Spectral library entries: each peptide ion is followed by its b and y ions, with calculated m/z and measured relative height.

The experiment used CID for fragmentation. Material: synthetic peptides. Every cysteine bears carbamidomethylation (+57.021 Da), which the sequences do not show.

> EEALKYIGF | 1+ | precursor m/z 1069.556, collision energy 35
330.130/6% = b3
443.214/8% = b4
499.255/1% = y4
571.309/10% = b5
627.350/12% = y5
734.372/44% = b6
740.434/8% = y6
811.471/12% = y7
847.456/100% = b7
904.477/31% = b8
940.514/2% = y8

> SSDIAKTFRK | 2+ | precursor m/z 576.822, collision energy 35
175.071/2% = b2
290.098/48% = b3
303.214/6% = y2
340.216/6% = y5++
375.735/12% = y6++
403.182/17% = b4
425.719/15% = b8++
432.277/54% = y7++
450.282/25% = y3
474.219/25% = b5
489.790/33% = y8++
503.769/88% = b9++
533.306/29% = y9++
551.330/100% = y4
602.314/4% = b6
679.425/69% = y5
703.362/8% = b7
750.462/94% = y6
850.430/6% = b8
863.546/8% = y7
978.573/4% = y8
1006.532/10% = b9

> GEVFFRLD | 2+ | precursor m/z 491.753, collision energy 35
187.071/20% = b2
247.129/14% = y2
286.140/27% = b3
349.187/1% = y5++
368.692/2% = b6++
398.721/50% = y6++
403.230/18% = y3
425.235/12% = b7++
433.208/19% = b4
463.243/5% = y7++
550.298/48% = y4
580.277/8% = b5
697.367/100% = y5
736.378/22% = b6
796.435/35% = y6
849.462/12% = b7